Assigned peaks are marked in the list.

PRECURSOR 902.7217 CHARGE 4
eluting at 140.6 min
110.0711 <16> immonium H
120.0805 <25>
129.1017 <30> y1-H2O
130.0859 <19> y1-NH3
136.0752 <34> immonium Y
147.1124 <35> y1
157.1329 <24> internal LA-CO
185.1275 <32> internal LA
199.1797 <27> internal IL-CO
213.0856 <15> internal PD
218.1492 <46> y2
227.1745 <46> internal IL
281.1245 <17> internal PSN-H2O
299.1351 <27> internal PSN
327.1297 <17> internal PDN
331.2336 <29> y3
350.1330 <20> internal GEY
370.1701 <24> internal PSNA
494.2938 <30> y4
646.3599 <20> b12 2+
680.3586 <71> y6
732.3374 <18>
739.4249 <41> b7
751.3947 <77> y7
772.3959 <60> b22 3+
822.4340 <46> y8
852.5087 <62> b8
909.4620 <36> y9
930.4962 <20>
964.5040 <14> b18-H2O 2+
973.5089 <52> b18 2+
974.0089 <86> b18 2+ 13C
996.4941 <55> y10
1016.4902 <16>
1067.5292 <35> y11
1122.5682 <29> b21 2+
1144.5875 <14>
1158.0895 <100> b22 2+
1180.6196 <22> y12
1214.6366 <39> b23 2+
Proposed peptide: GMRPLAILPDNITTDHLSPSNAILASSAAGEYLAK (99%)
Mods: none
Precursor mass error: -3.8 ppm
Intensity explained: 93%
Backbone bonds with an ion: 17 of 34
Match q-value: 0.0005
Measured neutral mass: 3606.858 Da

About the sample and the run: The sample was digested using trypsin. Mass spectrometer: Q Exactive. Fragmentation method: HCD.